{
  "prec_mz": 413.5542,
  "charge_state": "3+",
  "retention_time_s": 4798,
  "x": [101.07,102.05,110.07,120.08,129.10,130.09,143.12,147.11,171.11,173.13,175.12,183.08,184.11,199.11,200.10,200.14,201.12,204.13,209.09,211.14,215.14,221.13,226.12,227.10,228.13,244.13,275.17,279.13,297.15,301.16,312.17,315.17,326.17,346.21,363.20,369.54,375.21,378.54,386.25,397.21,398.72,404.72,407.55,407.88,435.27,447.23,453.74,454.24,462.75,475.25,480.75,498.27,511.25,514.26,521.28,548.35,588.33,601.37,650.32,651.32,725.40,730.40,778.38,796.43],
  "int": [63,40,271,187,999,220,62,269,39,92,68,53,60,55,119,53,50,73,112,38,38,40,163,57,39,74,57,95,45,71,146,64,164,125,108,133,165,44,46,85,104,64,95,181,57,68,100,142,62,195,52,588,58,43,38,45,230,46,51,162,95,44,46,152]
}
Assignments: 101.07 (immonium Q), 102.05 (immonium E), 110.07 (immonium H), 129.10 (y1-H2O), 130.09 (y1-NH3), 147.11 (y1), 200.10 (AQ internal), 200.14 (y2-H2O), 201.12 (y2-NH3), 226.12 (b2-H2O), 227.10 (b2-NH3), 244.13 (b2), 275.17 (y3), 297.15 (b3-H2O), 315.17 (b3), 326.17 (b6 2+), 346.21 (y4), 363.20 (y7 2+), 375.21 (y11 3+), 398.72 (y8 2+), 407.55 (precursor-H2O 3+), 407.88 (precursor-NH3 3+), 447.23 (b8 2+), 453.74 (y9-H2O 2+), 454.24 (y9-NH3 2+), 462.75 (y9 2+), 475.25 (y5), 498.27 (y10 2+), 511.25 (b10 2+), 514.26 (b5), 588.33 (y6), 651.32 (b6), 725.40 (y7), 796.43 (y8)
Proposed peptide: DKAQAHIEAGAK
Confidence: 0.99
Mods: none | Formula: C52H87N17O18 | Mass error: -0.6 ppm | Matched intensity: 73% | Backbone bonds with an ion: 11 of 11 | Precursor neutral mass: 1237.641 Da | Order not shown by the fragments: none

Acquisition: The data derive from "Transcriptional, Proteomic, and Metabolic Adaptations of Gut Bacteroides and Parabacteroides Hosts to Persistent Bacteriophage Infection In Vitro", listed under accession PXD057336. Digest: trypsin. Measured on Orbitrap Exploris 480 (HCD).